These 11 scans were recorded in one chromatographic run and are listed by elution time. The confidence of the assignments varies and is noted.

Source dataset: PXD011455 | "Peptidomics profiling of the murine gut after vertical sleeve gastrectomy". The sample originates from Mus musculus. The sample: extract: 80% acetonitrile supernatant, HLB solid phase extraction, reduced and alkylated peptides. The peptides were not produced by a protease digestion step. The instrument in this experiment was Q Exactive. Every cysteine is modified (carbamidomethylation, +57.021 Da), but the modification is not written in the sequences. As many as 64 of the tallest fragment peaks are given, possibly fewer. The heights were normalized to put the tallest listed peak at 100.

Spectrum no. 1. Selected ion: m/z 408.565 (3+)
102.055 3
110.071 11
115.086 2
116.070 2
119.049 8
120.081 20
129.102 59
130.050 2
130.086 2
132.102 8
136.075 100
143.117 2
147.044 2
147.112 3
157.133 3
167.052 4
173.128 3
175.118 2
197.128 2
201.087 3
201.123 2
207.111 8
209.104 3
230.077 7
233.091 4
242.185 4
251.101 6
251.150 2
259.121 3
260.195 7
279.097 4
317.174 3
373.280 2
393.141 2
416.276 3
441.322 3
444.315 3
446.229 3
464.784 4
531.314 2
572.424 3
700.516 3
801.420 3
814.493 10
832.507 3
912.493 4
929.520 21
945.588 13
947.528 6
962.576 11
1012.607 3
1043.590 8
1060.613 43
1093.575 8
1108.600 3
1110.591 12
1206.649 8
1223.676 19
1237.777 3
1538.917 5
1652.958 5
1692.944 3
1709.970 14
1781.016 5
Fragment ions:
ion	m/z
y1	132.102
y2	260.195
y3	373.280
y4	444.315
y7 2+	416.276
y8	945.588
y9	1060.613
b2	279.097
b3	393.141
y2-H2O	242.185
y8-NH3 2+	464.784
y9-NH3	1043.590
a2	251.101
precursor	1223.676
Imm-Y	136.075
What it could be:
- YDNMKKALKL, 99%
Mods: none
Elemental formula: C55H94N14O15S
Bond coverage: 7 of 9
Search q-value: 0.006

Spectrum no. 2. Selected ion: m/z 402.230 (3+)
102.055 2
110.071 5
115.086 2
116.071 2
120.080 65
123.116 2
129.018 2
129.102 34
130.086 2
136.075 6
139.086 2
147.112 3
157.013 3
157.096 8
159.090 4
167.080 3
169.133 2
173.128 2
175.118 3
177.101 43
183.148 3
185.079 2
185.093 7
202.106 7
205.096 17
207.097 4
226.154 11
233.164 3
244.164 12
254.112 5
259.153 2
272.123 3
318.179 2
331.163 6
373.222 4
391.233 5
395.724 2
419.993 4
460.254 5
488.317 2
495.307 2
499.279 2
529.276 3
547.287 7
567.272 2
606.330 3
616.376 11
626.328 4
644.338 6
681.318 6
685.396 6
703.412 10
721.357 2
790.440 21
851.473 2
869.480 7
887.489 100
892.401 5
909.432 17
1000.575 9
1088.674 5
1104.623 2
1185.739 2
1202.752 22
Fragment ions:
ion	m/z
y1	147.112
y2	244.164
y3	391.233
y5	616.376
y6	703.412
y7	790.440
y7 2+	395.724
y8	887.489
y9	1000.575
b2	205.096
b3	318.179
y1-H2O	129.102
y1-NH3	130.086
y2-H2O	226.154
y3-H2O	373.222
y6-H2O	685.396
y8-H2O	869.480
a2	177.101
int. PS-CO	157.096
int. PS-H2O	167.080
int. PS	185.093
int. PSS-H2O	254.112
int. PSS	272.123
int. SPKF	460.254
int. PSSPKF	644.338
Imm-F	120.080
What it could be:
- GFIPSSPKFPK, 99%
Mods: none
Elemental formula: C59H89N13O14
Bond coverage: 8 of 10
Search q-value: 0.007

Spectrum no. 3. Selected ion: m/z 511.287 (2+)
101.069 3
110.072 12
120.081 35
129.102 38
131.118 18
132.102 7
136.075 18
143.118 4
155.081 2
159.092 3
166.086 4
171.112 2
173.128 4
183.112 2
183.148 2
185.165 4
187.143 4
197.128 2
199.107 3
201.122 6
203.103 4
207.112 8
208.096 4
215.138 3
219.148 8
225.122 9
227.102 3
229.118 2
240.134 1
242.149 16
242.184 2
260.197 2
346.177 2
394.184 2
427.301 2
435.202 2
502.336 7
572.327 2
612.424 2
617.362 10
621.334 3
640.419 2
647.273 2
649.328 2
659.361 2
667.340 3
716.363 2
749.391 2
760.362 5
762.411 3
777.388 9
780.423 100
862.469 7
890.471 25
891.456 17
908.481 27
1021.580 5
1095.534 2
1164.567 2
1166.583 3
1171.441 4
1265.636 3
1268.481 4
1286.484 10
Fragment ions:
ion	m/z
y1	132.102
y4	502.336
y5	617.362
y6	780.423
y7	908.481
b2	242.149
b6	777.388
b7	890.471
y6-H2O	762.411
y7-NH3	891.456
b2-NH3	225.122
b6-NH3	760.362
a6	749.391
int. TL-CO	187.143
int. TL-H2O	197.128
int. TL	215.138
Imm-Q	101.069
Imm-Y	136.075
What it could be:
- IQYDRTLL, 98%
Mods: none
Elemental formula: C46H76N12O14
Bond coverage: 6 of 7
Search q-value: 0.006

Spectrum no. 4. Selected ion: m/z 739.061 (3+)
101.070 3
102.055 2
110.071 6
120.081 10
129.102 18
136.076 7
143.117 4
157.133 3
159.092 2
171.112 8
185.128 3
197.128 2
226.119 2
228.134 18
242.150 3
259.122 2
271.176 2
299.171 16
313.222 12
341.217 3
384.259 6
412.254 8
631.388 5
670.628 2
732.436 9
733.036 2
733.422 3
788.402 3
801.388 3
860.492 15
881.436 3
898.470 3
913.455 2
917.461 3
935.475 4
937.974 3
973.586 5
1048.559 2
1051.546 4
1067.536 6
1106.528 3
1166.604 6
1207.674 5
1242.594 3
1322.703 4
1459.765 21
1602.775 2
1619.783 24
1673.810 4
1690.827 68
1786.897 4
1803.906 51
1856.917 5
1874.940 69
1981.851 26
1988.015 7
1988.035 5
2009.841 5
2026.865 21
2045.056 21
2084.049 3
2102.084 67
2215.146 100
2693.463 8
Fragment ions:
ion	m/z
y5	631.388
y6	732.436
y7	860.492
y8	973.586
y10	1207.674
y11	1322.703
y12	1459.765
y13	1619.783
y14	1690.827
y15	1803.906
y16	1874.940
y16 2+	937.974
y17	1988.035
y18	2045.056
y19	2102.084
y19 2+	1051.546
b2	171.112
b3	228.134
b4	341.217
b5	412.254
b12	1242.594
b19	2084.049
y2-NH3	271.176
y13-NH3	1602.775
y13-H2O 2+	801.388
y14-NH3	1673.810
y15-NH3	1786.897
y16-H2O	1856.917
a2	143.117
a4	313.222
a5	384.259
precursor	2215.146
int. LA-CO	157.133
int. LA	185.128
int. IQ	242.150
int. GGLA	299.171
Imm-Q	101.070
Imm-H	110.071
Imm-F	120.081
What it could be:
- IGGLAIACHDSFIQTSQKRI, 99%
Mods: only the fixed ones
Elemental formula: C96H159N29O29S
Bond coverage: 15 of 19
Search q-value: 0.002

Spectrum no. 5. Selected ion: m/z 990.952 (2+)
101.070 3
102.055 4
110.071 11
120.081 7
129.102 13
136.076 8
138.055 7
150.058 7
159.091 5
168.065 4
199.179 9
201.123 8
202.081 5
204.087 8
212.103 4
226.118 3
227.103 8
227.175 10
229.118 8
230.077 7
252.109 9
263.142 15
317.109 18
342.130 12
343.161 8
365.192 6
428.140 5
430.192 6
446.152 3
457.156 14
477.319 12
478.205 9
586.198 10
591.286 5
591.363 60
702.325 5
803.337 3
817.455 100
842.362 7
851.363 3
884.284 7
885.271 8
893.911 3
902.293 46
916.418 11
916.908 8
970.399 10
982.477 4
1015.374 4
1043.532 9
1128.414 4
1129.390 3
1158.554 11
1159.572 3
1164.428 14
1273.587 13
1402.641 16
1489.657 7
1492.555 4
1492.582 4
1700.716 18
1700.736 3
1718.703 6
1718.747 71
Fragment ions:
ion	m/z
y1	150.058
y2	263.142
y10	1164.428
b2	227.175
b4	477.319
b5	591.363
b7	817.455
b9	1043.532
b11	1273.587
b12	1402.641
b13	1489.657
b15	1718.747
b16 2+	916.418
b15-H2O	1700.736
b15-NH3 2+	851.363
a2	199.179
int. DL-CO	201.123
int. SN	202.081
int. NP	212.103
int. PE	227.103
int. DL	229.118
int. ND	230.077
int. HN	252.109
int. SND	317.109
int. PED	342.130
int. NDL	343.161
int. IHN	365.192
int. SNDL	430.192
int. DESN	446.152
int. PEDD	457.156
int. HNPE	478.205
int. PEDDE	586.198
Imm-E	102.055
Imm-H	110.071
What it could be:
- LIIHNPEPEDDESNDLM, 90%
Mods: none
Elemental formula: C83H129N21O33S
Bond coverage: 10 of 16
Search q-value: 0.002

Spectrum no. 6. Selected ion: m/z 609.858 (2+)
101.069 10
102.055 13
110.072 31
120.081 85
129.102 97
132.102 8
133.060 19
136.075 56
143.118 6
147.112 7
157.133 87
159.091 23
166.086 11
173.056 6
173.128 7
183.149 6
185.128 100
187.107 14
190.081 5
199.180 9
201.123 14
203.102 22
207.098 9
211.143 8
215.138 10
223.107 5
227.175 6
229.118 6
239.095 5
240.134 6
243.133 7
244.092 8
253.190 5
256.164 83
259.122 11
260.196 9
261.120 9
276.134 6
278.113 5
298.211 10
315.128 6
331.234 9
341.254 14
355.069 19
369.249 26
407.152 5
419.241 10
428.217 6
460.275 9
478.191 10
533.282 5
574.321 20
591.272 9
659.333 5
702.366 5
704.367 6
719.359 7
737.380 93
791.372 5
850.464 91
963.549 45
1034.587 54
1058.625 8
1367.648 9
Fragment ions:
ion	m/z
y1	147.112
y2	260.196
y3	331.234
y4	460.275
y5	574.321
y6	737.380
y7	850.464
y8	963.549
y9	1034.587
b2	185.128
b3	256.164
b4	369.249
y1-H2O	129.102
a2	157.133
a4	341.254
int. LI-CO	199.180
int. LI	227.175
int. NE	244.092
int. YN	278.113
int. LAL	298.211
int. NEA	315.128
int. YNE	407.152
int. NEAL	428.217
int. YNEA	478.191
Imm-E	102.055
Imm-Y	136.075
What it could be:
- ALALIYNEALK, 99%
Mods: none
Elemental formula: C57H95N13O16
Bond coverage: 9 of 10
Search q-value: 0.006

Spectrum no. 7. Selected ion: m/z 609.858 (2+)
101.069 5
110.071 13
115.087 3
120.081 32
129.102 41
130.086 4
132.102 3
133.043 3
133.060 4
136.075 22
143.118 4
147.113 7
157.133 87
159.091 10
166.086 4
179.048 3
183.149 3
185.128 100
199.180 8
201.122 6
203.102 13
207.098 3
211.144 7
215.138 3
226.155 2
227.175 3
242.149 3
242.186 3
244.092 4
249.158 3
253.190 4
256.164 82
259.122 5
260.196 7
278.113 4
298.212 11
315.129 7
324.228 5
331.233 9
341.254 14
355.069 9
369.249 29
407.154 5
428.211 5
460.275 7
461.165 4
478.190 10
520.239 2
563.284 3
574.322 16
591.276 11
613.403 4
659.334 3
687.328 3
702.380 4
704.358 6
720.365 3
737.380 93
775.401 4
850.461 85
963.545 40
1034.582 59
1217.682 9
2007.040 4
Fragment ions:
ion	m/z
y1	147.113
y2	260.196
y3	331.233
y4	460.275
y5	574.322
y6	737.380
y7	850.461
y8	963.545
y9	1034.582
b2	185.128
b3	256.164
b4	369.249
y1-H2O	129.102
y1-NH3	130.086
y2-H2O	242.186
a2	157.133
a4	341.254
int. LI-CO	199.180
int. LI	227.175
int. NE	244.092
int. YN	278.113
int. LAL	298.212
int. NEA	315.129
int. YNE	407.154
int. NEAL	428.211
int. YNEA	478.190
int. IYNE	520.239
Imm-Y	136.075
What it could be:
- ALALIYNEALK, 99%
Mods: none
Elemental formula: C57H95N13O16
Bond coverage: 9 of 10
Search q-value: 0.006

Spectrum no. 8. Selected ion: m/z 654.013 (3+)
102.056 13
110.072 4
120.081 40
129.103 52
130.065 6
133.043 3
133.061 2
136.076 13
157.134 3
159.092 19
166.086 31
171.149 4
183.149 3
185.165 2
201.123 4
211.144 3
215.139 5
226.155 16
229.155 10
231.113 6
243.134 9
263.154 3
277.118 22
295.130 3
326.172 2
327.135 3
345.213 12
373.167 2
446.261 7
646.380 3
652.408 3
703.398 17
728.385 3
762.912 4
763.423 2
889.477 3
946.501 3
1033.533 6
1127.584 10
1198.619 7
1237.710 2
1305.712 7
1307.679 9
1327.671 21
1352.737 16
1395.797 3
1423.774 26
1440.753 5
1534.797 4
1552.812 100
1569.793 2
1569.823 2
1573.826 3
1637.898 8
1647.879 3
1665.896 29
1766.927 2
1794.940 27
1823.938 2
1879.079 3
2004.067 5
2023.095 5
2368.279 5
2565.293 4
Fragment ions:
ion	m/z
y1	166.086
y2	295.130
b2	226.155
b11	1237.710
b12	1352.737
b13	1423.774
b14	1552.812
b15	1665.896
b16	1794.940
y2-H2O	277.118
b14-H2O	1534.797
b15-H2O	1647.879
a15	1637.898
int. PI-CO	183.149
int. VT	201.123
int. PI	211.144
int. EL-CO	215.139
int. EL	243.134
Imm-E	102.056
Imm-F	120.081
What it could be:
- PKPINVRVTTMDAELEF, 85%
Mods: none
Elemental formula: C87H142N22O27S
Bond coverage: 7 of 16
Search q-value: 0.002

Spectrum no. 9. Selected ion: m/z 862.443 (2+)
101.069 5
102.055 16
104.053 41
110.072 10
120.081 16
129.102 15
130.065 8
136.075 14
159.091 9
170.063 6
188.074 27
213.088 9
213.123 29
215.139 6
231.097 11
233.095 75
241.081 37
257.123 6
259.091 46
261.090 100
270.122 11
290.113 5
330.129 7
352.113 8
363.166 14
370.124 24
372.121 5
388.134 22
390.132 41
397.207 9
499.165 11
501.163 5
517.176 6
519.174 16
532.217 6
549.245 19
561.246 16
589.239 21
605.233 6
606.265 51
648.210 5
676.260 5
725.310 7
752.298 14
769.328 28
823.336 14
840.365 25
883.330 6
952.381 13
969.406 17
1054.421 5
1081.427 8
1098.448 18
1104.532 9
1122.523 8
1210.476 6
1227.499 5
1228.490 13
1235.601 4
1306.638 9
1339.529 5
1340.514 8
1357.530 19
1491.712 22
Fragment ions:
ion	m/z
b10	1122.523
b11	1235.601
b12	1306.638
b14	1491.712
y1-H2O	102.055
y2-H2O	215.139
b4-H2O	397.207
b10-H2O	1104.532
Imm-F	120.081
What it could be:
- ALTEKSFEDTIAQGIT, 30%

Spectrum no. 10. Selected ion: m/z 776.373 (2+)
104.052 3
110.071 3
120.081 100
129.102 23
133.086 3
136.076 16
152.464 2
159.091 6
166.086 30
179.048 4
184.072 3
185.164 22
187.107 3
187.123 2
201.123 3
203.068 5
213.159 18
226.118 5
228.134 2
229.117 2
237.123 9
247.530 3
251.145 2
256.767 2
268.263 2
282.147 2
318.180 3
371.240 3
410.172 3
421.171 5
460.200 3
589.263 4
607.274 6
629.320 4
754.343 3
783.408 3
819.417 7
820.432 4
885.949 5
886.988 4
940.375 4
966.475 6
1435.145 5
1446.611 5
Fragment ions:
ion	m/z
y1	166.086
y2	237.123
b2	213.159
b8	819.417
b9	966.475
y4-H2O	421.171
a2	185.164
int. SL	201.123
int. SD	203.068
int. LD	229.117
int. DFF	410.172
Imm-F	120.081
What it could be:
- VIFSGSLDFFSDAF, 90%
Mods: none
Elemental formula: C75H102N14O22
Bond coverage: 5 of 13
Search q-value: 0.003

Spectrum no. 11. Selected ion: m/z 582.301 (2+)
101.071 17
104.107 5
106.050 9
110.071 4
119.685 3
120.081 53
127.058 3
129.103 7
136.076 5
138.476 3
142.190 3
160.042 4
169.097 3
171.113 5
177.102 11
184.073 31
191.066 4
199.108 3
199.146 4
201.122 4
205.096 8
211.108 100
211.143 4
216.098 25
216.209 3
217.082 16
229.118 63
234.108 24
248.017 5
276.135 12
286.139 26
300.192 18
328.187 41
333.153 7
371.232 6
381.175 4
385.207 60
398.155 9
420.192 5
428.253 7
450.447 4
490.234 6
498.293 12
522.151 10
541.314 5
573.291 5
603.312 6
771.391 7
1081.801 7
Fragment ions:
ion	m/z
y1	106.050
y2	234.108
y3	381.175
b2	229.118
b3	328.187
b4	385.207
b5	498.293
y2-H2O	216.098
y2-NH3	217.082
y4-H2O	420.192
b2-H2O	211.108
a2	201.122
a3	300.192
precursor-H2O 2+	573.291
int. GI	171.113
int. GF-CO	177.102
int. VV	199.146
int. GF	205.096
int. FQ	276.135
int. GID	286.139
int. GFQ	333.153
Imm-Q	101.071
Imm-F	120.081
What it could be:
- (ac)-SVVGIDLGFQS, 99%
Mods: acetylation on the N-terminus
Elemental formula: C52H82N12O18
Bond coverage: 7 of 10
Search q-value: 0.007